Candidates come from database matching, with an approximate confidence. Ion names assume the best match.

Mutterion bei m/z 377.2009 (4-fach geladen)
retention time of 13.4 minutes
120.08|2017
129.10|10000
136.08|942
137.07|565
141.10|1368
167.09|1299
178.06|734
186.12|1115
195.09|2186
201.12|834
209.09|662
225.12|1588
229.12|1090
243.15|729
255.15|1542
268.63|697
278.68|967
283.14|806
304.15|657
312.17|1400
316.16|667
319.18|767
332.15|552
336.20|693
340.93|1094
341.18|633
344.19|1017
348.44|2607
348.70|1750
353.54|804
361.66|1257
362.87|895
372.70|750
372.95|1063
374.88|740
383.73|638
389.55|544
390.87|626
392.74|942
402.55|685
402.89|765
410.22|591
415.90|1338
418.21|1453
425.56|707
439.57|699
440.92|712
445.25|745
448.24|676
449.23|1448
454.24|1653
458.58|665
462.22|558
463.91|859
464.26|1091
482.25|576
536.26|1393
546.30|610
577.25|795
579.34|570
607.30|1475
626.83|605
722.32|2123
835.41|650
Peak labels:
ion	m/z
y4^2	225.12
y2	255.15
y5^2	268.63
b3-H2O	283.14
y6^2	304.15
y3	312.17
int(HGH)	332.15
b6^2	336.20
y13^4	348.44
y13^4 M+1	348.70
y7^2	361.66
precursor-H2O^4	372.70
precursor-NH3^4	372.95
b7-H2O^2	383.73
b7^2	392.74
y11^3	402.55
y11^3 M+1	402.89
y8^2	418.21
y12^3	445.25
y4	449.23
y13^3	464.26
y9^2	482.25
y5	536.26
y10^2	546.30
y6	607.30
y7	722.32
y8	835.41
Best candidate: DGKNKKLDASHGHV
Posterior probability: 99%
Modified residues: none; Calculated mass: 1504.7746 Da; Precursor error: -0.1 ppm; Intensity explained: 41%; Bond coverage: 12 of 13; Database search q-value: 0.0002; Source protein: Protein 4.1 homolog isoform X1 (LOC113494423, A0A7E5VJS5); Order not fixed by the main ion series: H13-V14

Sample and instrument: Biological source: Trichoplusia ni. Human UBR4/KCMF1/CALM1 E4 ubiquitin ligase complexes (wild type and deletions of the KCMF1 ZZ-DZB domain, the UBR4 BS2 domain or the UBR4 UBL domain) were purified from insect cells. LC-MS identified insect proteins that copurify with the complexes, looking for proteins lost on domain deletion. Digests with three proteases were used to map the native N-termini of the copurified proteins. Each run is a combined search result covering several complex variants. The sample: strain: High Five cells; material: purified recombinant human UBR4/KCMF1/CALM1 complex with copurified insect proteins; extract: HisTrap affinity and size-exclusion purification. Digest: Asp-N. The spectra come from Orbitrap Exploris 480, and fragmentation was by HCD.